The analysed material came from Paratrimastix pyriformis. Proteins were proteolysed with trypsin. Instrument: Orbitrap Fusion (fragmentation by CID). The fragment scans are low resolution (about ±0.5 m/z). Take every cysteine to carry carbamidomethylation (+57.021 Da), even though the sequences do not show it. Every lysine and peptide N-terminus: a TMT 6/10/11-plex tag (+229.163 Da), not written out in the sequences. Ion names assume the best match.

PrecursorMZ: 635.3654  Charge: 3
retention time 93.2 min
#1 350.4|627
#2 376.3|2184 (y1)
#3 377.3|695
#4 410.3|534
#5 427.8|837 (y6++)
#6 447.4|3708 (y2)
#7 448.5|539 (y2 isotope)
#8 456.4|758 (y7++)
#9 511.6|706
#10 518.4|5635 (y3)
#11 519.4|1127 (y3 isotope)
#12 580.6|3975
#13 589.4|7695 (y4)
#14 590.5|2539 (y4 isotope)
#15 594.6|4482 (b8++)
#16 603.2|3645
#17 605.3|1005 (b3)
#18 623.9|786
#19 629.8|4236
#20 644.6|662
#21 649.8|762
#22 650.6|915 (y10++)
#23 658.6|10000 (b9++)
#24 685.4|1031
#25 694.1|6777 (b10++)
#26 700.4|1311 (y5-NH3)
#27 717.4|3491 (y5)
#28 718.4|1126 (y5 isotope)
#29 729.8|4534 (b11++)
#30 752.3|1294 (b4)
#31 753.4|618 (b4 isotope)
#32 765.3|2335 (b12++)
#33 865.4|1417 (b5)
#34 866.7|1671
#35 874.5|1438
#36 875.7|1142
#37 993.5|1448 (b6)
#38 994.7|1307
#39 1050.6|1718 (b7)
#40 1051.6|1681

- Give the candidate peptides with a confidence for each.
  FVEFIQGHQAAAK, almost certain

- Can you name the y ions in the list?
  y1, y2, y3, y4, y5, y6, y7 and y10.